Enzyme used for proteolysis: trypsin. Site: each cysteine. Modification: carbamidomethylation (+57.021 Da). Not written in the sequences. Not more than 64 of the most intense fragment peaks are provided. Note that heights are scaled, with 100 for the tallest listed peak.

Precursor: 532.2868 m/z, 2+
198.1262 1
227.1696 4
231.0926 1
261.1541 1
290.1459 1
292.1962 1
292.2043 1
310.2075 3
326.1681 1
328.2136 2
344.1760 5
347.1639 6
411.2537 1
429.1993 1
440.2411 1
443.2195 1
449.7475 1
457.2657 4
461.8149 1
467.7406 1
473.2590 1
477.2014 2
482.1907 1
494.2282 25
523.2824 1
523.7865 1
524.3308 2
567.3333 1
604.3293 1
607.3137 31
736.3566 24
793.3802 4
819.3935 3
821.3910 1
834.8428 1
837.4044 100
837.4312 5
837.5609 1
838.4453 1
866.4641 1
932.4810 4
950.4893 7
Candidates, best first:
  LITQ(deam)LFGDR, high
Formula: C48H78N12O15 | Calculated mass: 1062.5710 Da | Error: -11.2 ppm | Explained intensity: 86% | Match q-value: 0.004 | Precursor neutral mass: 1062.559 Da
Interpreted peaks:
227.17 → b2
290.15 → y2
310.21 → b3-H2O
326.17 → int. ITQ(deam)-H2O
344.18 → int. ITQ(deam)
347.16 → y3
440.24 → b4-NH3
457.27 → b4
477.20 → y4-NH3
494.23 → y4
523.28 → parent-H2O^2
607.31 → y5
736.36 → y6
819.39 → y7-H2O
837.40 → y7
932.48 → y8-H2O
950.49 → y8